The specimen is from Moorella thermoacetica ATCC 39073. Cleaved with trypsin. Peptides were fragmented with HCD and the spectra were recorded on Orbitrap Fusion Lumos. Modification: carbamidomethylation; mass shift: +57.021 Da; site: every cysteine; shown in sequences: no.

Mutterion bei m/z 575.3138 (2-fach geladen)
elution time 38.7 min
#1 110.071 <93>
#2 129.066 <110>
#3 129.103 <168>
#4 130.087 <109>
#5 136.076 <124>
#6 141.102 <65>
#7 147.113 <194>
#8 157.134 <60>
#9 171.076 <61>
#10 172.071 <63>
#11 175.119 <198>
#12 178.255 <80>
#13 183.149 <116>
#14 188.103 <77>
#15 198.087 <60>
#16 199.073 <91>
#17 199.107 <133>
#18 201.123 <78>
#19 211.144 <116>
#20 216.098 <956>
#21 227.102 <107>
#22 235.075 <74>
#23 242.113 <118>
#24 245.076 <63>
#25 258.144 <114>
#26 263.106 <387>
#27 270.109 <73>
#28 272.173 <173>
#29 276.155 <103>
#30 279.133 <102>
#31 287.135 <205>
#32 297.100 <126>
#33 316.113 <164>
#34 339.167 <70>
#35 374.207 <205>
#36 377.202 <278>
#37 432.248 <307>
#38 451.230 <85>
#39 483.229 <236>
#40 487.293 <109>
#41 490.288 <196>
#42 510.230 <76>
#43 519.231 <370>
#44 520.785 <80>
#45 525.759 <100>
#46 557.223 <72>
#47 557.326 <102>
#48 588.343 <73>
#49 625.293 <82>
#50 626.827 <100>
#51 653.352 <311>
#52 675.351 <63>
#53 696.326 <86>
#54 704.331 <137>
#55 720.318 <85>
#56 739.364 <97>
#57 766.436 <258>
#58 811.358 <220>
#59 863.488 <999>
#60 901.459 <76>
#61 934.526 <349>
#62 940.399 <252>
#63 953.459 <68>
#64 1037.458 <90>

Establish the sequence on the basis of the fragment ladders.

Precursor (2+) at m/z 575.3138: neutral mass 1148.613 Da.

The y ions, taken from the C-terminus, build up from water plus a proton (19.018):
y1 147.113: +128.095 = K
y2 276.155: +129.042 = E
y3 377.202: +101.047 = T
y4 490.288: +113.086 = L/I
y5 653.352: +163.064 = Y
y6 766.436: +113.084 = L/I
y7 863.488: +97.052 = P
y8 934.526: +71.038 = A
Taking the last y ion from MH+ leaves 215.09 = a gap (could be N + T, or Q + S, in either order)

b series from the N-terminal end, starting value H+ (1.007):
b2 216.098: +215.091 = a gap (could be N + T, or Q + S, in either order)
b3 287.135: +71.037 = A

Putting the steps together: <gap 215.091>APLYLTEK. This is not a full sequence. Any L could be I.

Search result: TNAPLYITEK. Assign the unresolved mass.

Gap 215.091 -> TN (215.091)
Peptide mass: 1148.608 Da (calculated).

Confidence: very high
Fragment annotation:
m/z 147.113: y1
m/z 276.155: y2
m/z 377.202: y3
m/z 490.288: y4
m/z 653.352: y5
m/z 766.436: y6
m/z 863.488: y7
m/z 432.248: y7(2+)
m/z 934.526: y8
m/z 216.098: b2
m/z 287.135: b3
m/z 129.103: y1-18
m/z 130.087: y1-17
m/z 258.144: y2-18
m/z 198.087: b2-18
m/z 199.073: b2-17
m/z 270.109: b3-17
m/z 188.103: a2
m/z 374.207: int PLY
m/z 487.293: int PLYI
m/z 588.343: int PLYIT
m/z 136.076: Imm-Y
Looks chimeric with: LPEDATFSDR/2 at m/z 575.77, with y1 175.119, b2 211.144, y5 625.293, y7 811.358, y8 940.399, y9 1037.458